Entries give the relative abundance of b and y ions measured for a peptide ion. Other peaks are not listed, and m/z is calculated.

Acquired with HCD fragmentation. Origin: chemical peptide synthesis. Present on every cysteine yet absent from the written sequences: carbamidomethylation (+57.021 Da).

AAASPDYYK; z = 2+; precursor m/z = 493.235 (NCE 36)
[143.081]=100 = b2;[147.113]=22 = y1;[214.119]=39 = b3;[301.151]=6 = b4;[310.176]=32 = y2;
[343.163]=18 = y5^2;[473.239]=36 = y3;[588.266]=19 = y4;[685.319]=60 = y5;[772.351]=13 = y6;
[843.388]=15 = y7;[914.425]=3 = y8

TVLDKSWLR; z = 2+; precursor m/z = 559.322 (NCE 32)
[175.119]=16 = y1;[201.123]=77 = b2;[288.203]=4 = y2;[314.207]=5 = b3;[345.208]=15 = y5^2;
[402.722]=15 = y6^2;[429.234]=4 = b4;[459.264]=75 = y7^2;[474.282]=10 = y3;[508.798]=18 = y8^2;
[561.314]=46 = y4;[644.361]=2 = b6;[689.409]=50 = y5;[804.436]=64 = y6;[917.520]=100 = y7;
[1016.589]=2 = y8

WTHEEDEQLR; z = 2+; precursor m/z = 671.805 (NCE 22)
[175.119]=4 = y1;[288.134]=4 = b2;[416.262]=2 = y3;[425.193]=7 = b3;[528.241]=100 = y8^2;
[545.304]=6 = y4;[554.236]=5 = b4;[578.765]=17 = y9^2;[660.331]=4 = y5;[683.278]=3 = b5;
[789.374]=9 = y6;[798.305]=4 = b6;[918.416]=14 = y7;[927.348]=1 = b7;[1055.475]=9 = y8;
[1156.523]=1 = y9;[1168.491]=2 = b9

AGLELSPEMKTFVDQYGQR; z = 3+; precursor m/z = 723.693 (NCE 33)
[129.066]=7 = b2;[175.119]=18 = y1;[242.150]=46 = b3;[303.178]=2 = y2;[360.199]=22 = y3;
[371.193]=40 = b4;[484.277]=8 = b5;[523.262]=23 = y4;[571.309]=7 = b6;[621.317]=15 = y10^2;
[651.321]=58 = y5;[686.838]=28 = y11^2;[751.359]=9 = y12^2;[766.348]=65 = y6;[799.885]=100 = y13^2;
[843.401]=75 = y14^2;[865.416]=49 = y7;[899.943]=28 = y15^2;[964.465]=28 = y16^2;[1012.485]=58 = y8;
[1049.517]=9 = y18^2;[1113.532]=94 = y9;[1241.627]=29 = y10;[1372.668]=16 = y11;[1501.710]=3 = y12

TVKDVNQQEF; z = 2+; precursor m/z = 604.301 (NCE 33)
[166.086]=100 = y1;[201.123]=72 = b2;[295.129]=12 = y2;[329.182]=13 = b6^2;[329.218]=5 = b3;
[393.211]=54 = b7^2;[423.187]=9 = y3;[444.245]=27 = b4;[457.241]=19 = b8^2;[504.243]=1 = y8^2;
[521.762]=8 = b9^2;[543.314]=32 = b5;[551.246]=6 = y4;[657.357]=21 = b6;[665.289]=2 = y5;
[785.415]=20 = b7;[913.474]=11 = b8;[1007.479]=22 = y8;[1042.516]=5 = b9

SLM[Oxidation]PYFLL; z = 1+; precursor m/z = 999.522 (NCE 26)
[348.159]=23 = b3;[608.275]=22 = b5;[652.370]=100 = y5;[755.343]=36 = b6;[799.406]=12 = y6;
[868.427]=27 = b7

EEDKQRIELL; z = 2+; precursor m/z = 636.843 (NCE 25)
[132.102]=14 = y1;[245.186]=22 = y2;[259.092]=6 = b2;[450.287]=12 = y7^2;[507.801]=33 = y8^2;
[514.754]=45 = b8^2;[571.296]=100 = b9^2;[572.322]=12 = y9^2;[643.414]=14 = y5;[771.472]=29 = y6;
[1014.594]=20 = y8;[1028.501]=16 = b8

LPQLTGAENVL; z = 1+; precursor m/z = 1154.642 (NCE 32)
[211.144]=10 = b2;[339.203]=100 = b3;[452.287]=31 = b4;[553.334]=22 = b5;[610.356]=11 = b6;
[681.393]=17 = b7;[810.436]=31 = b8;[924.479]=31 = b9;[1023.547]=27 = b10;[1041.557]=14 = y10

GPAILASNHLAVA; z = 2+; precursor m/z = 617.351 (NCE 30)
[155.081]=36 = b2;[189.123]=19 = y2;[226.119]=100 = b3;[260.160]=1 = y3;[339.203]=54 = b4;
[431.233]=11 = b9^2;[452.287]=18 = b5;[487.775]=11 = b10^2;[510.303]=6 = y5;[572.827]=4 = b12^2;
[610.356]=1 = b7;[624.346]=3 = y6;[711.378]=15 = y7;[782.416]=37 = y8;[861.458]=9 = b9;
[895.500]=58 = y9;[974.542]=6 = b10;[1008.584]=12 = y10;[1045.579]=22 = b11;[1079.621]=6 = y11

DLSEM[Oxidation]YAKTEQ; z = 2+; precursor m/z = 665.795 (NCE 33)
[147.076]=100 = y1;[229.118]=60 = b2;[276.119]=6 = y2;[316.150]=16 = b3;[377.167]=10 = y3;
[443.702]=11 = y7^2;[445.193]=5 = b4;[505.262]=40 = y4;[528.239]=2 = b9^2;[551.740]=1 = y9^2;
[576.299]=34 = y5;[592.228]=4 = b5;[739.362]=27 = y6;[755.292]=2 = b6;[826.329]=2 = b7;
[886.398]=16 = y7;[1015.440]=5 = y8;[1055.471]=2 = b9;[1102.472]=9 = y9;[1184.514]=2 = b10

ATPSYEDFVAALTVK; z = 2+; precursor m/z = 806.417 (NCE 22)
[173.092]=2 = b2;[347.229]=1 = y3;[602.387]=2 = y6;[701.456]=1 = y7;[720.374]=100 = y13^2;
[770.898]=2 = y14^2;[848.524]=1 = y8;[963.551]=2 = y9;[1092.594]=3 = y10;[1255.657]=2 = y11;
[1342.689]=1 = y12;[1439.742]=4 = y13

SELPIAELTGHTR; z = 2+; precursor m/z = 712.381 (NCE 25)
[175.119]=2 = y1;[217.082]=22 = b2;[276.167]=3 = y2;[330.166]=10 = b3;[413.226]=2 = y3;
[427.219]=4 = b4;[470.247]=5 = y4;[540.303]=2 = b5;[547.801]=100 = y10^2;[571.295]=8 = y5;
[604.343]=22 = y11^2;[611.340]=3 = b6;[684.379]=9 = y6;[740.383]=3 = b7;[813.421]=9 = y7;
[853.467]=1 = b8;[884.458]=16 = y8;[997.543]=4 = y9;[1094.595]=34 = y10;[1207.679]=1 = y11

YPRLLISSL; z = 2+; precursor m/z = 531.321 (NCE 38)
[132.102]=70 = y1;[219.134]=70 = y2;[261.123]=2 = b2;[265.658]=2 = b4^2;[306.166]=8 = y3;
[322.200]=5 = b5^2;[417.224]=20 = b3;[530.309]=22 = b4;[643.393]=100 = b5;[756.477]=44 = b6;
[801.519]=5 = y7;[843.509]=24 = b7;[898.572]=11 = y8;[930.541]=11 = b8

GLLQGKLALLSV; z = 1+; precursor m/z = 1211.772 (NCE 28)
[284.197]=5 = b3;[412.255]=8 = b4;[469.277]=7 = b5;[597.372]=12 = b6;[710.456]=50 = b7;
[743.503]=4 = y7;[781.493]=55 = b8;[800.524]=9 = y8;[894.577]=74 = b9;[928.583]=3 = y9;
[1007.661]=100 = b10;[1041.667]=3 = y10;[1094.693]=36 = b11